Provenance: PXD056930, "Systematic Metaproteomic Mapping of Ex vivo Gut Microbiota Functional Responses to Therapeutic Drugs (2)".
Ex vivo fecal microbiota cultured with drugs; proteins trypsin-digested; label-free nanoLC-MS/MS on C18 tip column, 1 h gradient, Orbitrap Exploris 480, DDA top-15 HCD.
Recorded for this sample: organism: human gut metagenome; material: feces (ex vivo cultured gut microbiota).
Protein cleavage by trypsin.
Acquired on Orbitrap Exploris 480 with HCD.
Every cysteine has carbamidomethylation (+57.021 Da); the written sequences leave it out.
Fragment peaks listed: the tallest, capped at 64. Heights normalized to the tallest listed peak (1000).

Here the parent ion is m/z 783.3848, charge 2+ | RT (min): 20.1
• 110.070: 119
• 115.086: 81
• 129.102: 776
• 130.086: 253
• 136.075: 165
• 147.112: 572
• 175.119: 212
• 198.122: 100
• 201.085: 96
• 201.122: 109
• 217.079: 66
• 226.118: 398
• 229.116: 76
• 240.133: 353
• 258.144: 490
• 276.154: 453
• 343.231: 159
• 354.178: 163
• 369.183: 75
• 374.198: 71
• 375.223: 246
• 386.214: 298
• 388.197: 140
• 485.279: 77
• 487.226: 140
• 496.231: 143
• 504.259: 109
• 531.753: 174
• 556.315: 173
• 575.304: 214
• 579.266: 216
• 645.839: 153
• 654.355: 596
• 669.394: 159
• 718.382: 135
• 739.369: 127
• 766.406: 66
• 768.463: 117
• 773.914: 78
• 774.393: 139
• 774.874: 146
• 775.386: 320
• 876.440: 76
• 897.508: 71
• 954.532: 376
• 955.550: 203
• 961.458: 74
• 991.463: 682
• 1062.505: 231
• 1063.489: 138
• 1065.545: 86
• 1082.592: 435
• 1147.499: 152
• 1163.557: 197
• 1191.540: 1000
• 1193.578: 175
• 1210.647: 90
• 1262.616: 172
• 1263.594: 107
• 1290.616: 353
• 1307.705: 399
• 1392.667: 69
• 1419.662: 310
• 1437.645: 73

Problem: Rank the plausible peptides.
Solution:
- RYVCPVTDAEVEK (near certain, 99%)

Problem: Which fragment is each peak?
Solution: 129.102 [y1-H2O]; 130.086 [y1-NH3]; 136.075 [imm Y]; 147.112 [y1]; 201.085 [int AE]; 201.122 [int VT]; 229.116 [int EV]; 258.144 [y2-H2O]; 276.154 [y2]; 375.223 [y3]; 388.197 [b6++]; 487.226 [b8-H2O++]; 496.231 [b8++]; 504.259 [y4]; 531.753 [b9++]; 575.304 [y5]; 579.266 [b4]; 774.393 [parent-H2O++]; 774.874 [parent-NH3++]; 775.386 [b6]; 876.440 [b7]; 991.463 [b8]; 1062.505 [b9]; 1191.540 [b10]; 1262.616 [a11]; 1290.616 [b11]; 1419.662 [b12]

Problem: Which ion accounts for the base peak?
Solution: Ion b10 is the peak at m/z 1191.540: the first 10 residues (RYVCPVTDAE), charge 1+.

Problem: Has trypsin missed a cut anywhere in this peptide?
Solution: missed=1; after R1.

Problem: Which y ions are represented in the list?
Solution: y1, y2, y3, y4 and y5.